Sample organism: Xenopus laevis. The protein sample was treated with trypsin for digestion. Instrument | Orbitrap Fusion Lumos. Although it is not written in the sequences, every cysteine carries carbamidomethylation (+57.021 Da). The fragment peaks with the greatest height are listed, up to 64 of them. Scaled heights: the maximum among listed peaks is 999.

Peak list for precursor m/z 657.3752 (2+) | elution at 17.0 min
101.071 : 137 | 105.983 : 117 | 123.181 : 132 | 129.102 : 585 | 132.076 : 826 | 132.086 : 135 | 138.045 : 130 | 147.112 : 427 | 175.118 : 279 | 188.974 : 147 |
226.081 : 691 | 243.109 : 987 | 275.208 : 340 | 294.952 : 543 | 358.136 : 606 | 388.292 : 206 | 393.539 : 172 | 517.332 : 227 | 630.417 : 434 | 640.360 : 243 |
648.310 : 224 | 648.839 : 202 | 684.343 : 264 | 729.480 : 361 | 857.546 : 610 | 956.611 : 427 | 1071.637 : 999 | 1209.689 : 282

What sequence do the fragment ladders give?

Converting the precursor at m/z 657.3752 (2+) to neutral mass gives 1312.736 Da.

y-ion ladder, read starting at the C-terminus, from H2O plus a proton (19.018):
y1 147.112: +128.094 = K
y2 275.208: +128.096 = K
y3 388.292: +113.084 = L/I
y4 517.332: +129.040 = E
y5 630.417: +113.085 = L/I
y6 729.480: +99.063 = V
y7 857.546: +128.066 = Q
y8 956.611: +99.065 = V
y9 1071.637: +115.026 = D
Delta (MH+ - last y): 242.11 = perhaps N + Q (order unknown)

Series: b; read from: N-terminus; start: a proton (1.007):
b2 243.109: +242.102 = perhaps N + Q (order unknown)
b3 358.136: +115.027 = D

So far the sequence reads {242.102}DVQVLELKK, with masses in place of the unread parts. L is written for L/I.

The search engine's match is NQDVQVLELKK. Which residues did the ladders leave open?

The gap of 242.102 is NQ, calculated 242.102.
Whole peptide: calculated 1312.735 Da, measured 1312.736.

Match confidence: 0.99
Labelled peaks:
mz,ion
147.11,y1
275.21,y2
388.29,y3
517.33,y4
630.42,y5
729.48,y6
857.55,y7
956.61,y8
1071.64,y9
243.11,b2
358.14,b3
129.10,y1-H2O
226.08,b2-NH3
101.07,imm Q